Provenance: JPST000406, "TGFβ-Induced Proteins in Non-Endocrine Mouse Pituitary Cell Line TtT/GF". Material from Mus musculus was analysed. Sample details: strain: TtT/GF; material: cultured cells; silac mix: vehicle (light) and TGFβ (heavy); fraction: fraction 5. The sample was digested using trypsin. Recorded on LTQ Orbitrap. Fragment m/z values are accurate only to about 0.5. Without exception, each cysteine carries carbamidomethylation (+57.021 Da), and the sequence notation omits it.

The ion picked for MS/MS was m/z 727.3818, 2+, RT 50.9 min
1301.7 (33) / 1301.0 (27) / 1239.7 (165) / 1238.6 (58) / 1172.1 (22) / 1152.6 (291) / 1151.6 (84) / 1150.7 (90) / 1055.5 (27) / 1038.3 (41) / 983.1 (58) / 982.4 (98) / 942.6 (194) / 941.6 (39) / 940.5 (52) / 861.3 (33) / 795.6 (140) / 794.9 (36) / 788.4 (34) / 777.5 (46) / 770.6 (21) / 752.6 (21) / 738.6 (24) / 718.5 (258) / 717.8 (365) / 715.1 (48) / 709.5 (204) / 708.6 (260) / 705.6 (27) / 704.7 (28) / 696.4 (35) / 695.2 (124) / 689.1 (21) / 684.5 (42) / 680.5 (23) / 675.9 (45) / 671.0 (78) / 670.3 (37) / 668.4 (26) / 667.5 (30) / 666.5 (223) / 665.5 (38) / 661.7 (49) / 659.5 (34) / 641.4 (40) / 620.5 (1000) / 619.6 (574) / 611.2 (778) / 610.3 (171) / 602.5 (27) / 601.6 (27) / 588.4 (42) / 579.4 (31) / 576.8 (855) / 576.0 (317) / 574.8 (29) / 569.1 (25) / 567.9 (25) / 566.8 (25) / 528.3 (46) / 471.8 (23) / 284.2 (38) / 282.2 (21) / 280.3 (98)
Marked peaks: y2+ +EK[Label:13C(6)] = 282.2 | y6+ = 666.5 | y7+ +E = 795.6 | y8+ +M[Oxidation] = 942.6 | y8++ = 471.8 | y9++ +L = 528.3 | y10+ +P = 1152.6 | y10++ = 576.8 | y11+ +S = 1239.7 | y11++ = 620.5 | y12++ +T = 671.0 | b6+ = 659.5 | b7+ +E = 788.4 | b12+ = 1301.7 | y7-H2O+ = 777.5 | b3-H2O+ = 284.2 | b6-H2O+ = 641.4 | b7-H2O+ = 770.6 | prec-H2O++ = 718.5 | y6+ 13C = 667.5
Sequence: ITSPLM[Oxidation]EPSSIEK[Label:13C(6)]
Estimated confidence: 99%
Formula: C56[13C]6H106N14O23S; Calculated mass: 1452.7477 Da; Cleavages seen: 9 of 12; From protein: Proteasome subunit alpha type-5 (Psma5, Q9Z2U1); Protein positions: 54-66; Measured neutral mass: 1452.749 Da; Stretches of unproven order: P8-I11